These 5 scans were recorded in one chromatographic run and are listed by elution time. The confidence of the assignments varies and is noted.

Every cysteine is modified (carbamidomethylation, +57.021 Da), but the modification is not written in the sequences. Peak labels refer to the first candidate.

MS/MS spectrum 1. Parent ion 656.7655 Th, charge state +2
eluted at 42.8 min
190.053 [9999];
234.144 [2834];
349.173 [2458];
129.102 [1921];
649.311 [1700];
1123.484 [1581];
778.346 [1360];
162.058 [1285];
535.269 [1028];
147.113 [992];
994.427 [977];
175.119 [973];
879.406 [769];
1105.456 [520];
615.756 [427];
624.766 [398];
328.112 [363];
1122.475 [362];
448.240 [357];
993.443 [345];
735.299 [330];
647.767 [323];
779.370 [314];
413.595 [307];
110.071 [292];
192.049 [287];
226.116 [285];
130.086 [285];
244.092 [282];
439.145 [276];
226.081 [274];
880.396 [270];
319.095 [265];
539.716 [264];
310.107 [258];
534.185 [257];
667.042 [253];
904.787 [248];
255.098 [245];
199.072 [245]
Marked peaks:
y1 +K 147.113
y2 +S 234.144
y3 +D 349.173
y4 +V 448.240
y5 +S 535.269
y6 +N 649.311
y7 +E 778.346
y8 +T 879.406
y9 +N 993.443
y10 +E 1122.475
y1-H2O 129.102
y1-NH3 130.086
y10-NH3 1105.456
parent-CH4SO++ 624.766
parent-H2O++ 647.767
Sequence: (carb)-M(ox)ENTENSVDSK, 0.90
Source protein: Caspase-3 (CASP3, P42574)
Position in protein: 1-11
Species: Homo sapiens

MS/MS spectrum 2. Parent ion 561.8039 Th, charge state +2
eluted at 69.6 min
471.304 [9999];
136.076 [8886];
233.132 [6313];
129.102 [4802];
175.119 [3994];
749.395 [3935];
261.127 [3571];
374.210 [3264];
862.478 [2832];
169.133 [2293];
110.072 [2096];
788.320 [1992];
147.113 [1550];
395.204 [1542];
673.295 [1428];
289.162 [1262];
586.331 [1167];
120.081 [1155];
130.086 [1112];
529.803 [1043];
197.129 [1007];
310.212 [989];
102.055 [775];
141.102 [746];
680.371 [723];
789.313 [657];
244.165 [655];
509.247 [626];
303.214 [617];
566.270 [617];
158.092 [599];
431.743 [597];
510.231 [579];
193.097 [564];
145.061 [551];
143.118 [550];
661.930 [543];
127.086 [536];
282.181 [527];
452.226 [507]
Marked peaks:
y1 +R 175.119
y2 +K 303.214
y4 +PA 471.304
y5 +D 586.331
y6 +Y 749.395
y7 +I 862.478
y7++ 431.743
b2 +M(ox)L 261.127
b3 +I 374.210
y1-NH3 158.092
b2-CH4SO 197.129
b3-CH4SO 310.212
a2 233.132
parent-CH4SO++ 529.803
imm. Y 136.076
Sequence: M(ox)LIYDPAKR, 0.99
Source protein: Cyclin-dependent kinase 1 (CDK1, P06493)
Position in protein: 267-275
Species: Homo sapiens

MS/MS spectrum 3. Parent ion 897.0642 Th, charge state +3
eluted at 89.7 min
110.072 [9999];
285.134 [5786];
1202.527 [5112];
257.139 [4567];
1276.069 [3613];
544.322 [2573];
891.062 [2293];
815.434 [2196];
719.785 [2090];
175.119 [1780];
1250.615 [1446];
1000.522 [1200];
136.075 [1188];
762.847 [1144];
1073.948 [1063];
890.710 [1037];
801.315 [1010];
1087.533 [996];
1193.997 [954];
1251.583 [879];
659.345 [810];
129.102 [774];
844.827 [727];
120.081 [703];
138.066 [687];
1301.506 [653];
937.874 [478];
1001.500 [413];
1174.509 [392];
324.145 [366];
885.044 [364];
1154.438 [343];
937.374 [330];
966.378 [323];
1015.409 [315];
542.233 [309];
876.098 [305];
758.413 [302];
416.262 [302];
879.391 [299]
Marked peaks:
y1 +R 175.119
y3 +LQ 416.262
y4 +Q 544.322
y5 +D 659.345
y6 +V 758.413
y7 +G 815.434
y9 +GQ 1000.522
y10 +S 1087.533
y11 +Y 1250.615
y21++ 1202.527
y22++ +F 1276.069
b2 +HF 285.134
b5 +GAE 542.233
b12++ 719.785
b13++ +Y 801.315
b14++ +S 844.827
b16++ +GQ 937.374
b18++ +GV 1015.409
y21-NH3++ 1193.997
b3-H2O 324.145
a2 257.139
parent-H2O+++ 890.710
parent-NH3+++ 891.062
imm. H 110.072
imm. F 120.081
imm. Y 136.075
b16++ iso1 937.874
Sequence: HFGAEYRDMESDYSGQGVDQLQR isolated at M+1, 0.90
Source protein: Thymidylate synthase (TYMS, P04818)
Position in protein: 141-163
Species: Homo sapiens

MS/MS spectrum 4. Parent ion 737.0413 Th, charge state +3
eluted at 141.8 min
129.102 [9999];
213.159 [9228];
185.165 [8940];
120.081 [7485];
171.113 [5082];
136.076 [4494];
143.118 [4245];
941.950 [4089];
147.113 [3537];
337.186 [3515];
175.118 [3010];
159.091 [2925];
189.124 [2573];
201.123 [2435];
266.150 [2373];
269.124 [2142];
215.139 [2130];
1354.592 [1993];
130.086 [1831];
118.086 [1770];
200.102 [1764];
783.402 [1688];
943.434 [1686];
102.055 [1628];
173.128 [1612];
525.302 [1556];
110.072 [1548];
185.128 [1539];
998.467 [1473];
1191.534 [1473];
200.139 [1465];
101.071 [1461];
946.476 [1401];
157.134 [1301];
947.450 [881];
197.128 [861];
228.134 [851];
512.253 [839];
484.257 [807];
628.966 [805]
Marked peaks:
y1 +K 147.113
y6 783.402
y15++ 941.950
b2 +IV 213.159
y1-H2O 129.102
y1-NH3 130.086
a2 185.165
internal-PGN 269.124
imm. F 120.081
imm. Y 136.076
Sequence: IVLPGNFLYCTFYGRPYK isolated at M+1, 0.50 or IVLPGN(deam)FLYCTFYGRPYK, 0.10 or anything else, 0.40

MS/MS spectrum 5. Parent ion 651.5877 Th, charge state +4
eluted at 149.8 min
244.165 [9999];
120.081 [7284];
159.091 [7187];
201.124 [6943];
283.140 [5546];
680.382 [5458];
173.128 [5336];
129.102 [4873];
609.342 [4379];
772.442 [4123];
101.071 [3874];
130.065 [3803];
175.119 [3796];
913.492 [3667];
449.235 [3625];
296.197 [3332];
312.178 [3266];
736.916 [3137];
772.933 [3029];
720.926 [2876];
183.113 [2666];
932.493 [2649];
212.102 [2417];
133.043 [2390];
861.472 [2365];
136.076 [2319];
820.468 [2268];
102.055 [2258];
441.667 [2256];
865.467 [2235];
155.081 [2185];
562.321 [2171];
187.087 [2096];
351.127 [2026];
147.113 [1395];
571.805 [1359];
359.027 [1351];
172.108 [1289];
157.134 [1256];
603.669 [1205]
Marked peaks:
y1 +R 175.119
y2 +H 312.178
y3 +H 449.235
y4 +L 562.321
y7 +EQL 932.493
y11++ 680.382
y12++ +L 736.916
y13++ +A 772.442
y16++ +PGQ 913.492
y16+++ 609.342
y9-NH3++ 571.805
a1 102.055
internal-PGQ 283.140
imm. Q 101.071
imm. C(cam) 133.043
imm. W 159.091
Sequence: ETCSLWPGQALSLQVEQLLHHR isolated at M+1, 0.90
Source protein: Spermidine synthase (SRM, P19623)
Position in protein: 23-44
Species: Homo sapiens

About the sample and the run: Sample from Homo sapiens. The study explains cell-type-specific proliferative responses to erythropoietin through the abundance of AKT and ERK pathway proteins, combining quantitative measurements with mathematical modelling. This dataset is a label-free, proteome-wide quantification of unstimulated primary human erythroid progenitor (CFU-E) cells from three healthy donors. Copy numbers were estimated with the proteomic ruler method to parameterise the model. Sample details: strain: primary erythroid progenitor (CFU-E) cells; material: whole cell lysate; clinical group: healthy donor; treatment: unstimulated, growth factor deprived; method: label-free LC-MS/MS, Q Exactive. Digestion was done with trypsin. Fragmented using HCD.